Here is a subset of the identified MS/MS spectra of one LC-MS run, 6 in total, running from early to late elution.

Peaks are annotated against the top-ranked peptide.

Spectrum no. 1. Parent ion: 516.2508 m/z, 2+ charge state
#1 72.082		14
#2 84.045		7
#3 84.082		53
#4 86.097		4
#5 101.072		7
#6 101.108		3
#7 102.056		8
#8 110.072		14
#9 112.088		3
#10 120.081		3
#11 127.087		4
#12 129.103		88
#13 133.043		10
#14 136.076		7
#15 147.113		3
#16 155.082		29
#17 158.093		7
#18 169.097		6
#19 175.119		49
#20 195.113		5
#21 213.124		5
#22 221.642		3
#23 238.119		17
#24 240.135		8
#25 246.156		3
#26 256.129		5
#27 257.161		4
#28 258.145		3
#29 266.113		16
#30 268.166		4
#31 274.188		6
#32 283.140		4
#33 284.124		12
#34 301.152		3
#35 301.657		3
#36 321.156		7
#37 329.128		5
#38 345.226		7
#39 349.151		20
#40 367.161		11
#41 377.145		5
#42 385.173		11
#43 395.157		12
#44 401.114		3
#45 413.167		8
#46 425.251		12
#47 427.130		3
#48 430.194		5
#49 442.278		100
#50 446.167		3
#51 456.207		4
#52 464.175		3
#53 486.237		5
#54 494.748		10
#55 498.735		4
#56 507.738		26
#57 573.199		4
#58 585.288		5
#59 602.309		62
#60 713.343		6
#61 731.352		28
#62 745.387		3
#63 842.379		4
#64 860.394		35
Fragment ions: 175.12 y(1) +R, 274.19 y(2) +V, 345.23 y(3) +A, 442.28 y(4) +P, 221.64 y(4)^2, 602.31 y(5) +C(+57.02), 301.66 y(5)^2, 731.35 y(6) +E, 860.39 y(7) +E, 301.15 b(2) +(+43.01)-KE, 430.19 b(3) +E, 158.09 y(1)-17, 257.16 y(2)-17, 425.25 y(4)-17, 585.29 y(5)-17, 713.34 y(6)-18, 842.38 y(7)-18, 283.14 b(2)-18, 284.12 b(2)-17, 413.17 b(3)-17, 573.20 b(4)-17, 507.74 precursor-17^2, 169.10 internal PA, 268.17 internal PAV, 329.13 internal C(+57.02)PA, 72.08 immonium V, 84.05 immonium E-18, 84.08 immonium K-17, 101.11 immonium K, 102.06 immonium E, 112.09 immonium R-17, 133.04 immonium C(cam)
Potential peptides:
1. (+43.01)-KEEC(+57.02)PAVR (99%)
Modifications: carbamylation on the N-terminus and carbamidomethylation on C4 | Molecular formula: C41H70N14O15S

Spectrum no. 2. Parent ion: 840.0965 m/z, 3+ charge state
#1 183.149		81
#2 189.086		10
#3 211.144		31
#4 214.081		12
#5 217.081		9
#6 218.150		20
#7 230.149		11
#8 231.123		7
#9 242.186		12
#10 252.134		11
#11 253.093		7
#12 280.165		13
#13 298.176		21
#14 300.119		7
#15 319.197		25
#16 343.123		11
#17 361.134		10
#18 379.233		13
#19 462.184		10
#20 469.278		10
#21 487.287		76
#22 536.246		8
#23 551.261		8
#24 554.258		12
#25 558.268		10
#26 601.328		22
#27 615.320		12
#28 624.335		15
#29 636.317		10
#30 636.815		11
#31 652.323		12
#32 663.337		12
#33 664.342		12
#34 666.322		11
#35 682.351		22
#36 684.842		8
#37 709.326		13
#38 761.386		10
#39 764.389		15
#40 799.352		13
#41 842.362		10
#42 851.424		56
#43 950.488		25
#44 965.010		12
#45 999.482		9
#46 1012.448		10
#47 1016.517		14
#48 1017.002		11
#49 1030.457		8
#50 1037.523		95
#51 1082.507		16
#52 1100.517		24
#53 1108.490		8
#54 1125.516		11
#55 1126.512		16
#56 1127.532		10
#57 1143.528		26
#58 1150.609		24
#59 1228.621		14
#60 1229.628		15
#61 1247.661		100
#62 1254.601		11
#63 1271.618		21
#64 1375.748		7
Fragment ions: 218.15 y(2) +AK, 319.20 y(3) +T, 487.29 y(5) +PA, 601.33 y(6) +N, 764.39 y(7) +Y, 851.42 y(8) +S, 950.49 y(9) +V, 1037.52 y(10) +S, 1150.61 y(11) +I, 1247.66 y(12) +P, 624.34 y(12)^2, 1375.75 y(13) +K, 965.01 y(18)^2, 361.13 b(3) +(+43.01)-TSE, 462.18 b(4) +T, 842.36 b(7) +KHD, 1143.53 b(10) +TSL, 1271.62 b(11) +K, 636.32 b(11)^2, 684.84 b(12)^2 +P, 469.28 y(5)-18, 214.08 b(2)-18, 343.12 b(3)-18, 709.33 b(6)-18, 1125.52 b(10)-18, 1126.51 b(10)-17, 1254.60 b(11)-17, 183.15 internal PI-28, 189.09 internal TS, 211.14 internal PI, 217.08 internal SE, 230.15 internal TK, 242.19 internal LK, 253.09 internal HD, 280.17 internal PIS-18, 298.18 internal PIS, 636.82 b(11)^2 isotope
Potential peptides:
1. (+43.01)-TSETKHDTSLKPISVSYNPATAK (99%)
Modifications: carbamylation on the N-terminus | Molecular formula: C108H176N30O39

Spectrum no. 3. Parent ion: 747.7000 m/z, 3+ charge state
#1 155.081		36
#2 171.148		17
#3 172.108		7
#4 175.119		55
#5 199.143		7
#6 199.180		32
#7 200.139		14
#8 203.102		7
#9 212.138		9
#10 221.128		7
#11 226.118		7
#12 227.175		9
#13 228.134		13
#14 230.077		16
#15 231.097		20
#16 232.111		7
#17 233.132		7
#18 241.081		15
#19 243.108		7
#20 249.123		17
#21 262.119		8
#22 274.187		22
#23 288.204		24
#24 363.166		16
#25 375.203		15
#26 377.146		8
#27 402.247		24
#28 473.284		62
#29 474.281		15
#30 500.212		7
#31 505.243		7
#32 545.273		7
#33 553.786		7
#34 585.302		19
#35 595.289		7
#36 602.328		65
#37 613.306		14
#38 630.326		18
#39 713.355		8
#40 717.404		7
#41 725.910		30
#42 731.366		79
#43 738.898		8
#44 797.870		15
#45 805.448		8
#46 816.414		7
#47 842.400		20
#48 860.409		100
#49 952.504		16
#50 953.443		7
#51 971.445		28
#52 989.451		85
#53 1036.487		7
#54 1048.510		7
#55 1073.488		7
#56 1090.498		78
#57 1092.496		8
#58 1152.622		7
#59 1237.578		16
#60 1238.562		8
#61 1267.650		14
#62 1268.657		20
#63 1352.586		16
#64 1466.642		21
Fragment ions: 175.12 y(1) +R, 274.19 y(2) +V, 402.25 y(3) +Q, 473.28 y(4) +A, 602.33 y(5) +E, 731.37 y(6) +E, 860.41 y(7) +E, 989.45 y(8) +E, 1090.50 y(9) +T, 1237.58 y(10) +F, 1352.59 y(11) +D, 1466.64 y(12) +N, 797.87 y(13)^2 +K, 172.11 b(1) +(+43.01)-K, 585.30 y(5)-17, 713.36 y(6)-18, 842.40 y(7)-18, 971.45 y(8)-18, 630.33 b(5)-17, 200.14 internal NI-28, 203.10 internal TE-28, 221.13 internal TF-28, 228.13 internal NI, 230.08 internal ND, 231.10 internal TE, 249.12 internal TF, 262.12 internal FN, 363.17 internal TFN, 375.20 internal FNI, 377.15 internal NDF, 505.24 internal KNDF
Potential peptides:
1. (+43.01)-KTFNIKNDFTEEEEAQVR (99%)
Modifications: carbamylation on the N-terminus | Molecular formula: C96H149N27O35

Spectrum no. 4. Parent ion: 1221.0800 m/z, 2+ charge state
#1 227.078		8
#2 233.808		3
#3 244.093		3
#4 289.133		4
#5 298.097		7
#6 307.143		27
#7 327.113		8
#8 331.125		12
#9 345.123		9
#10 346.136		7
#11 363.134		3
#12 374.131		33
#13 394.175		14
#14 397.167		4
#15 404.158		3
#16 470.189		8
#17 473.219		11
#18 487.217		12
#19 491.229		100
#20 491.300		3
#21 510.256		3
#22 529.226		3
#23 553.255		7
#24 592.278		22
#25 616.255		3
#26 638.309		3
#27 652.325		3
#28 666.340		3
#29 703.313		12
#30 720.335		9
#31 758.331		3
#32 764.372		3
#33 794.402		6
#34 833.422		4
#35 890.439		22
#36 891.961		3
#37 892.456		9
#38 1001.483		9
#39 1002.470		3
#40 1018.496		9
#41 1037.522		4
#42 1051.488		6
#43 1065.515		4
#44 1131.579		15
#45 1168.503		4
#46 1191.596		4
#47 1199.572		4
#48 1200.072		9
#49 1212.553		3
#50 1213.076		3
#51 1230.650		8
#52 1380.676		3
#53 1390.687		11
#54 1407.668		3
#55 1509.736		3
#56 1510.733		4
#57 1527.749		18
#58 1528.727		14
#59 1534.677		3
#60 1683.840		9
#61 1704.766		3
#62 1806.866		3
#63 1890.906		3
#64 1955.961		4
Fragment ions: 307.14 y(2) +C(+57.02)K, 394.18 y(3) +S, 491.23 y(4) +P, 592.28 y(5) +T, 720.34 y(6) +Q, 833.42 y(7) +L, 890.44 y(8) +G, 1018.50 y(9) +Q, 1131.58 y(10) +L, 1230.65 y(11) +V, 1390.69 y(12) +C(+57.02), 1527.75 y(13) +H, 764.37 y(13)^2, 1683.84 y(15) +GV, 891.96 y(16)^2 +V, 374.13 b(3) +(+43.01)-SNE, 487.22 b(4) +L, 758.33 b(7) +GDV, 1051.49 b(10) +GVH, 289.13 y(2)-18, 473.22 y(4)-18, 703.31 y(6)-17, 1001.48 y(9)-17, 1509.74 y(13)-18, 1510.73 y(13)-17, 227.08 b(2)-18, 470.19 b(4)-17, 1534.68 b(14)-17, 346.14 a(3), 1212.55 precursor-17^2, 244.09 internal NE, 298.10 internal HC(+57.02), 327.11 internal PSC(+57.02)-18, 345.12 internal PSC(+57.02), 397.17 internal VHC(+57.02)
Potential peptides:
1. (+43.01)-SNELGDVGVHC(+57.02)VLQGLQTPSC(+57.02)K (99%)
Modifications: carbamylation on the N-terminus, carbamidomethylation on C11 and carbamidomethylation on C21 | Molecular formula: C100H165N31O36S2

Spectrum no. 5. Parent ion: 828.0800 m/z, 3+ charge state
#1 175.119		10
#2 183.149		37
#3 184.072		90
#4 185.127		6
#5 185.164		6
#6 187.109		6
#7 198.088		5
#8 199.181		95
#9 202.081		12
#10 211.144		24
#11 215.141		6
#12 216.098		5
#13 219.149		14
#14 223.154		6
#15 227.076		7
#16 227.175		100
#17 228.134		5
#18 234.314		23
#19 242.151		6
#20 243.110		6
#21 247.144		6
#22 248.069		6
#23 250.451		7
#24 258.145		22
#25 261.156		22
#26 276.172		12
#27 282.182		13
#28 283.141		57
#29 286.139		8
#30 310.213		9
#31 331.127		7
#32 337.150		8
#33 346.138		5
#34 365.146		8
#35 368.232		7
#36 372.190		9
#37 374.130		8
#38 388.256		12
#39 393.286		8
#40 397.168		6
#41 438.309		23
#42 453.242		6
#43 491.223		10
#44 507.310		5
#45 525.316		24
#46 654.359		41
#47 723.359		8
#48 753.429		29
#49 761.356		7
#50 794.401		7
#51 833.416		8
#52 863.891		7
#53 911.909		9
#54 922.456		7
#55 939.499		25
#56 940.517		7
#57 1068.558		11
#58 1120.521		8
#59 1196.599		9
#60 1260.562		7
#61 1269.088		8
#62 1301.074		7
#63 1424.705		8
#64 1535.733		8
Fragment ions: 388.26 y(3) +LQK, 525.32 y(4) +H, 654.36 y(5) +E, 753.43 y(6) +V, 939.50 y(7) +W, 1068.56 y(8) +E, 1196.60 y(9) +Q, 1424.71 y(11) +DL, 227.18 b(2) +IL, 258.15 y(2)-17, 1535.73 y(12)-17, 199.18 a(2)
Potential peptides:
1. ILVSC(+57.02)NNQQDLQEWVEHLQK picked at isotope +1 (90%)
Modifications: carbamidomethylation on C5 | Molecular formula: C107H169N31O35S

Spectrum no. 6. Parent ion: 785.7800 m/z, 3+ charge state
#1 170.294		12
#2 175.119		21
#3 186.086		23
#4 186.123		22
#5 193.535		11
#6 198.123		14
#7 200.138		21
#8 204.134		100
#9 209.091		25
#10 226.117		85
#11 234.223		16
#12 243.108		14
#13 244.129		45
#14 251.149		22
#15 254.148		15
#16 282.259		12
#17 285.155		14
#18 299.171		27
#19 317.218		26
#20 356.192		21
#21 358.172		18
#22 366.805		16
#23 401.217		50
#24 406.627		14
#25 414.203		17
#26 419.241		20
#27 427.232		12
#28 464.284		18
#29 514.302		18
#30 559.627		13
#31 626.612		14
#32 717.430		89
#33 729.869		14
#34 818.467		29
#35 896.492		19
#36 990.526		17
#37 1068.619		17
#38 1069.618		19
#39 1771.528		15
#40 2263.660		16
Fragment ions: 204.13 y(2) +GK, 317.22 y(3) +I, 464.28 y(4) +F, 717.43 y(7) +PGV, 1068.62 y(10) +HLT, 244.13 b(2) +DK, 358.17 b(3) +N, 896.49 b(16)^2, 186.12 y(2)-18, 226.12 b(2)-18, 186.09 internal NA, 243.11 internal QN, 251.15 internal HL, 254.15 internal PGV, 299.17 internal NAL, 356.19 internal LQN, 401.22 internal PGVF, 427.23 internal NALQ, 514.30 internal PGVFI, 1069.62 y(10) isotope
Potential peptides:
1. DKNALQNIILYHLTPGVFIGK picked at isotope +1 (90%)
Modifications: none | Molecular formula: C110H176N28O29

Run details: The sample was prepared from Homo sapiens. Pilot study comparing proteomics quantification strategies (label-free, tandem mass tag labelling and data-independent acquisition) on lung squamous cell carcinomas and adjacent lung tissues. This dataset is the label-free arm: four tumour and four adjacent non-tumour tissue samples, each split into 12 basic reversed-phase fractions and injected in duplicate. Sample details: material: lung tissue; clinical group: adjacent non-tumor lung; method: label-free LC-MS/MS, Q Exactive, basic reversed-phase fractionation; fraction: bRPLC fraction 06. Protease for the digest: trypsin. Fragmentation type: HCD.